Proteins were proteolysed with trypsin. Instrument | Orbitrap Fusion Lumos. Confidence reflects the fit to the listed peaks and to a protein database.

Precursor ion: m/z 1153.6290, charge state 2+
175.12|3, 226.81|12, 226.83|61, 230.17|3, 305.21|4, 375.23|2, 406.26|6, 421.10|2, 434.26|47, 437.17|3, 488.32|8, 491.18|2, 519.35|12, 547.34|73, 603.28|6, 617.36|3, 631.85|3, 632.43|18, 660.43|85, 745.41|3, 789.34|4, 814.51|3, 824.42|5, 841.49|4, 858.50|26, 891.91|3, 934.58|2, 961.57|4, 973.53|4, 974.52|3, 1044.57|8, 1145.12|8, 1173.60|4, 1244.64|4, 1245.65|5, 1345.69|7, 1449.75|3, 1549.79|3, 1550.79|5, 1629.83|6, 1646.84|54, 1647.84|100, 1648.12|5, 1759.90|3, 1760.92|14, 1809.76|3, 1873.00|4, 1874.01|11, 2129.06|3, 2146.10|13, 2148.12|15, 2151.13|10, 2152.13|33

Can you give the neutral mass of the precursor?
Subtract 1.00728 from the m/z and multiply the result by 2: 2305.243 Da.

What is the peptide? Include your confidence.
[TMTpro]-ELLPGFTAEADQLELLSR
Conf.: 99%

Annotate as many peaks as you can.
175.12: y1 | 305.21: tag ion | 375.23: y3 | 406.26: a1 | 434.26: b1 | 488.32: y4 | 519.35: a2 | 547.34: b2 | 603.28: internal PGFTAE | 617.36: y5 | 632.43: a3 | 660.43: b3 | 814.51: b5 | 841.49: y7-NH3 | 858.50: y7 | 961.57: b6 | 973.53: y8 | 1044.57: y9 | 1145.12: precursor-NH3++ | 1173.60: y10 | 1244.64: y11 | 1245.65: y11 isotope | 1345.69: y12 | 1549.79: y14 | 1550.79: y14 isotope | 1629.83: y15-NH3 | 1646.84: y15 | 1647.84: y15 isotope | 1759.90: y16 | 1873.00: y17

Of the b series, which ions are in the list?
b1, b2, b3, b5 and b6.

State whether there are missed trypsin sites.
Missed sites: 0.